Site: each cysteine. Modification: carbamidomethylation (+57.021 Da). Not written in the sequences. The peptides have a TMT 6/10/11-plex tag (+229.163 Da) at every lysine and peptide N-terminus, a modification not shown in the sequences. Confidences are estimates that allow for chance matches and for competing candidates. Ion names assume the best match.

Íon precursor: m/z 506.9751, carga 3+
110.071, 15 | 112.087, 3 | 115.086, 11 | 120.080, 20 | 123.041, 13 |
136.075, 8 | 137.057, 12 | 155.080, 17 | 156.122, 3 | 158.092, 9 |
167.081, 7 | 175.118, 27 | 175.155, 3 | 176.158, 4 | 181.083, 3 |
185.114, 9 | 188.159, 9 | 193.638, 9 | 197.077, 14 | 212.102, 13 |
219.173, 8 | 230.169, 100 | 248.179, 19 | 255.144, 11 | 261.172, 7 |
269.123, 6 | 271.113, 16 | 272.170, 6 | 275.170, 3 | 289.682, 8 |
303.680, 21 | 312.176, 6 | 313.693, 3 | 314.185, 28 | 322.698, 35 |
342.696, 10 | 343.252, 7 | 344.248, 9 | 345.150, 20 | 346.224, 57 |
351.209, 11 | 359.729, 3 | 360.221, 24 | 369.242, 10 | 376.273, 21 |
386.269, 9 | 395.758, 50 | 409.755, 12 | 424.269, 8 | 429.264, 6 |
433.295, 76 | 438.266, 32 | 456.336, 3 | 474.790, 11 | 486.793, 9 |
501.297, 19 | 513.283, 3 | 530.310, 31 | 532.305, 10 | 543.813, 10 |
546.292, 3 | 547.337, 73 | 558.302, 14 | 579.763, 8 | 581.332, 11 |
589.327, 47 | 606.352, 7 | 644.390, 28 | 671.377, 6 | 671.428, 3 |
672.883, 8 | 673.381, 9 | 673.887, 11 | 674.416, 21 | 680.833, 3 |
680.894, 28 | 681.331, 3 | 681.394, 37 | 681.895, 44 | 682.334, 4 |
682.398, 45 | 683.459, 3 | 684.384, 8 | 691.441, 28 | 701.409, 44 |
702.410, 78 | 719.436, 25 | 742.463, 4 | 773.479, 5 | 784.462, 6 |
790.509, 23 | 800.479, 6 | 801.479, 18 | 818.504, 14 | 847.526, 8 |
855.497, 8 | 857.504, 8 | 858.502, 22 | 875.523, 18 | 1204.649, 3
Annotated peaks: intact tag 230.169, b4-NH3 702.410, y2 433.295, y3 547.337, b3-NH3 589.327, y5 701.409, y4(2+) 322.698, b6(2+) 438.266, y3-NH3 530.310, a4 691.441, y4 644.390, y4-NH3(2+) 314.185, b4 719.436, b4(2+) 360.221, a5 790.509, b6-NH3 858.502, y1 376.273, b3(2+) 303.680, precursor-NH3(3+) 501.297, b5-NH3 801.479, b6 875.523, int. GP 155.080, b5 818.504, int. PN 212.102, b5(2+) 409.755, y5(2+) 351.209, b8(2+) 543.813, b2-NH3 532.305, y5-NH3(2+) 342.696, b7(2+) 486.793, b1(2+) 193.638, b1 386.269, a6 847.526, y5-NH3 684.384, imm. Y 136.075, b3 606.352, y6 800.479, b6-H2O(2+) 429.264, int. GPN 269.123, b2(2+) 275.170, imm. R-NH3 112.087
ID: RYGLVGPNGK
Estimated confidence: very high, 99%
Mods: only the fixed ones
Formula: C63[13C]8H117N17[15N]2O17
Theoretical neutral mass: 1517.9084 Da
Explained intensity: 57%
Cleavages seen: 9 of 9
From protein: ATP-binding cassette sub-family F member 1 (Abcf1, Q6P542)
Residues: 323-332
Taxon: Mus musculus

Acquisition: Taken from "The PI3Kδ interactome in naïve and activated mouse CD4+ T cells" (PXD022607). Source species: Mus musculus. Conditions of this sample: material: CD4+ T cell blasts; extract: streptavidin affinity purification; mixed: p110δ-AviTag vs control pull-down, unstimulated vs TCR-stimulated. Proteolytic enzyme: trypsin. MS/MS on Q Exactive Plus, fragmentation by HCD.